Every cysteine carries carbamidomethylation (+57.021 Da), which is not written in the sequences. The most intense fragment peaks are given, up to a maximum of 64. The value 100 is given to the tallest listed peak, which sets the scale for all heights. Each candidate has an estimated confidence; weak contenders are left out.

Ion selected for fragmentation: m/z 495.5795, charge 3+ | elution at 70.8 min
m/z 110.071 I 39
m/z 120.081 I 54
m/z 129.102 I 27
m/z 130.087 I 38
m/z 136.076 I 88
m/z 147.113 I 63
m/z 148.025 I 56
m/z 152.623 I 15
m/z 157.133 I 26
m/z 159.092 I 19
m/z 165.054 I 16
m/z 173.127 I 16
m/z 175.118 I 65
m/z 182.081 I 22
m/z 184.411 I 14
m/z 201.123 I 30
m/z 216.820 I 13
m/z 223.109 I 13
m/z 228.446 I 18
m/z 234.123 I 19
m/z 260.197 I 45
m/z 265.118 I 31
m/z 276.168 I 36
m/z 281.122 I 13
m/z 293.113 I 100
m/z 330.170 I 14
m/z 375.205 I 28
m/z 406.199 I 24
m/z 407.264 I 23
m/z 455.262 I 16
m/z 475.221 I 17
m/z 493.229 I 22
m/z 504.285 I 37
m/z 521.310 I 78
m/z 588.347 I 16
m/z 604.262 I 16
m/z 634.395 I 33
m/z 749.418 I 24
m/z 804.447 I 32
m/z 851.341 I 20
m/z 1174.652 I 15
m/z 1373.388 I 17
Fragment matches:
147.11,y1
260.20,y2
407.26,y3
521.31,y4
634.40,y5
749.42,y6
293.11,b2
406.20,b3
493.23,b4
851.34,b7
129.10,y1-H2O
130.09,y1-NH3
504.29,y4-NH3
475.22,b4-H2O
604.26,b5-H2O
265.12,a2
173.13,int(LS-CO)
201.12,int(LS)
375.21,int(LNF)
120.08,imm. F
136.08,imm. Y
Hits:
#1 YELSENDLNFIK, 0.99
Chemical formula: C67H101N15O23
Backbone bonds with an ion: 9 of 11
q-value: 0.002
Protein: Elongation factor 2 (Eef2, P05197)
Protein positions: 79-90
Stretches of unproven order: Y1-E2, E5-N6

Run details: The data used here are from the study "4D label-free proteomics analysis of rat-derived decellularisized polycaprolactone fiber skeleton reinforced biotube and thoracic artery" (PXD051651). The sample originates from Rattus norvegicus. The study profiles the proteins in two decellularized rat-derived scaffolds to judge their capacity to induce vascular regeneration as vascular grafts. It compares a decellularized polycaprolactone fiber skeleton reinforced biotube with decellularized thoracic artery using label-free proteomics. Conditions of this sample: material: decellularized polycaprolactone fiber reinforced biotube. Proteins were proteolysed with trypsin. The fragmentation method was HCD, and the measurements were made on Orbitrap Fusion.